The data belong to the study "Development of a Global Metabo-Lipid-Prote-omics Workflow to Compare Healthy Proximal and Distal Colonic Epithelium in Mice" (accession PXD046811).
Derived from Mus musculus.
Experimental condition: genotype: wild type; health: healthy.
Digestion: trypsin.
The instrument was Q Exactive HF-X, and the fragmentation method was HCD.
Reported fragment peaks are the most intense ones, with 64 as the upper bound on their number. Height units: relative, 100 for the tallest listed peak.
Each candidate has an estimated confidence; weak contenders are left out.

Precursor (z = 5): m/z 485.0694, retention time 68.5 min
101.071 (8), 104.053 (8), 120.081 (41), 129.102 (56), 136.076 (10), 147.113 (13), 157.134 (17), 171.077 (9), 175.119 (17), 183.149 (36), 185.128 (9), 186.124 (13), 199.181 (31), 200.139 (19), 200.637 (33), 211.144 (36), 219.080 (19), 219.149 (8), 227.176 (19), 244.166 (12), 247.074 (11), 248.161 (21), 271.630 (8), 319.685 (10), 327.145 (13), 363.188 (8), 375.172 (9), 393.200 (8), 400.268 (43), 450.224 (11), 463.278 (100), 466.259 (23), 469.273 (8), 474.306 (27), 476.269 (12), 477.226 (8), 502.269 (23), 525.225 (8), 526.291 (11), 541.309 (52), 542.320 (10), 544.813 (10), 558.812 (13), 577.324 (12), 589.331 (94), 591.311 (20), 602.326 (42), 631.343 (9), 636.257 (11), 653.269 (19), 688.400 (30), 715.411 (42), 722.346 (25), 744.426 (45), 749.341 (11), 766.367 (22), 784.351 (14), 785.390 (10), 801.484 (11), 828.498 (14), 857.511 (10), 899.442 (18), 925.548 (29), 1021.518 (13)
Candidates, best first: {"VKAHGPGLEGGLVGKPAEFTIDTK": "high"}
Elemental formula: C109H177N29O33
Calculated monoisotopic mass: 2420.3064 Da
Explained intensity: 18%
Source protein: Filamin-B (Flnb, Q80X90)
Protein positions: 1043-1066
Protein's organism: Mus musculus
Order not shown by the fragments: V1-G11, V13-K15, P16-F19
Annotation:
129.102	y1-H2O
120.081	immonium F
211.144	b2-NH3
502.269	b11²⁺
248.161	y2
558.812	b12²⁺
1021.518	y9
147.113	y1
476.269	y4
577.324	y5
363.188	y3
Probably mixed in: QHQMQLVDSIVR (3+), giving y1 175.119, y4 474.306, b4 525.225, y5 589.331, y6 688.400, b6 766.367, y7 801.484